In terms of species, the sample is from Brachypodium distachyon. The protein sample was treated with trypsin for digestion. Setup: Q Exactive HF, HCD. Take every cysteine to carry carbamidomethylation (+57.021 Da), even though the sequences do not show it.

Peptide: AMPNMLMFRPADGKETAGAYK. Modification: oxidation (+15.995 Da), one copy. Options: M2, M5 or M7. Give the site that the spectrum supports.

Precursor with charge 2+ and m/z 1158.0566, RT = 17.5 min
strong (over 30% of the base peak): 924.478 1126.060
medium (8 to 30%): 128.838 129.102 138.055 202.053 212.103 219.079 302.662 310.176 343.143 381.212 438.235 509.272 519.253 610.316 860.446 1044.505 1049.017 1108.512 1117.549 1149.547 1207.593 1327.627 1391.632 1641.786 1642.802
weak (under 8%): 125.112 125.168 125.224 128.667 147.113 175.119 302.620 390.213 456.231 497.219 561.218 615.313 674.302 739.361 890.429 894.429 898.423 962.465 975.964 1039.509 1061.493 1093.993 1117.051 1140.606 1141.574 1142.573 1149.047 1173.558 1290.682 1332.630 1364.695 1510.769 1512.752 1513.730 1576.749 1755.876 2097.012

M2, not M5, is consistent with b2+ at 219.079, y19++ at 1049.017 and y19+ at 2097.012. A fit to b2+ at 219.079, y19++ at 1049.017 and y15+ at 1641.786 is obtained with M2 and not with M7. The residue carrying it is M2: AM[+15.9949]PNMLMFRPADGKETAGAYK.

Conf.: 99%
Assigned peaks:
y1-H2O+	129.102
y1+	147.113
b2+	219.079
y2+	310.176
int. PNM	343.143
y3+	381.212
y4+	438.235
int. PNML	456.231
b5-CH4SO+	497.219
y5+	509.272
b5+	561.218
y6+	610.316
b6+	674.302
y7+	739.361
y9+	924.478
y10+	1039.509
b9-CH4SO+	1044.505
y19++	1049.017
b9+	1108.512
parent-CH4SO++	1126.060
parent-H2O++	1149.047
parent-NH3++	1149.547
y12+	1207.593
b12-CH4SO+	1327.627
b12+	1391.632
y14+	1510.769
b14-CH4SO+	1512.752
b14+	1576.749
y15+	1641.786
y15+ 13C	1642.802
y19+	2097.012